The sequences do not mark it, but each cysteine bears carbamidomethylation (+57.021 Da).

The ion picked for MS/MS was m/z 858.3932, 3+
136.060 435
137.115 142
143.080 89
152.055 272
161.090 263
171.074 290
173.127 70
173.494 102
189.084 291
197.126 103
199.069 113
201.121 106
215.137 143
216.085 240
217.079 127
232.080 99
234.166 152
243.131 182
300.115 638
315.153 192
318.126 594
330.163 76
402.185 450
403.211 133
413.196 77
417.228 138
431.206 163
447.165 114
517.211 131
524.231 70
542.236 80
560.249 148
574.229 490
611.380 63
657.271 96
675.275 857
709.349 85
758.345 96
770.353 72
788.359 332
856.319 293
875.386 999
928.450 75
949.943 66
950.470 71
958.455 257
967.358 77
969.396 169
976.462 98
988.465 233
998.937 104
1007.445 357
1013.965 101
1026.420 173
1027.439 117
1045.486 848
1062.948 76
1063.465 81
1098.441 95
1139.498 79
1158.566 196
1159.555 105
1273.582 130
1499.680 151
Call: TSEIEPK(+8)NS(ph)PEDLGLSLTGDSCK(+8)
Conf.: 0.99
Not ruled out: none found
Calculated mass: 2572.1586 Da; Precursor mass error: -0.3 ppm; Explained intensity: 77%; Bonds covered: 16 of 22; Organism: Homo sapiens; Observed mass: 2572.158 Da
Fragment annotation: 137.115 [y1-H2O], 161.090 [a2], 171.074 [b2-H2O], 173.127 [internal LS-CO], 189.084 [b2], 197.126 [internal LT-H2O], 199.069 [internal SE-H2O], 201.121 [internal LS], 215.137 [internal LT], 217.079 [internal SE], 234.166 [internal PK(+8)], 243.131 [internal EI], 300.115 [b3-H2O], 315.153 [y2], 318.126 [b3], 330.163 [internal SEI], 402.185 [y3], 403.211 [a4], 413.196 [b4-H2O], 431.206 [b4], 517.211 [y4], 542.236 [b5-H2O], 560.249 [b5], 574.229 [y5], 657.271 [y6-H2O], 675.275 [y6], 770.353 [y7-H2O], 788.359 [y7], 875.386 [y8], 949.943 [b17^2], 958.455 [y18-H3PO4^2], 976.462 [b9-H3PO4], 988.465 [y9], 998.937 [y18-NH3^2], 1007.445 [y18^2], 1045.486 [y10], 1062.948 [y19-H2O^2], 1063.465 [y19-NH3^2], 1158.566 [y11], 1159.555 [y11 iso1], 1273.582 [y12], 1499.680 [y14]

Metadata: Material from Homo sapiens was analysed. The instrument in this experiment was Orbitrap Fusion.